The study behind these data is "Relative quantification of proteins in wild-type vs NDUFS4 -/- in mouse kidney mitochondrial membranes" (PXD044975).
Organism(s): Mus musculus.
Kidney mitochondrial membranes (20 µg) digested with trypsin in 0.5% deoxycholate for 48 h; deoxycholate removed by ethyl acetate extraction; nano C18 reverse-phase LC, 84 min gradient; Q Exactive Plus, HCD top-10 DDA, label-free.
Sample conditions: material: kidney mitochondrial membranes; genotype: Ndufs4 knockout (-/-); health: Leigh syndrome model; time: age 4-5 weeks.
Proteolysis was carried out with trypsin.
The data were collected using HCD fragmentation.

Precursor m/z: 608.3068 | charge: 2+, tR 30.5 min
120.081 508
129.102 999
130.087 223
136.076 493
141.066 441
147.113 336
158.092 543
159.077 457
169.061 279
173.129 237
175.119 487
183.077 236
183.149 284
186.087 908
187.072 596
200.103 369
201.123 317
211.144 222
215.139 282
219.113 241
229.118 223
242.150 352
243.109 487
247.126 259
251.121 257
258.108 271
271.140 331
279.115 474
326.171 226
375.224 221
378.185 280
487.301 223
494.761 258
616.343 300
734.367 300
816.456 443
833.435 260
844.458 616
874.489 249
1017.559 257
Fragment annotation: 129.102 y1-18, 130.087 y1-17, 147.113 y1, 159.077 a2, 169.061 b2-18, 187.072 b2, 844.458 y7
Leading candidate: GEGQPIDIQMK (confidence 70%)
Neutral mass: 1214.599 Da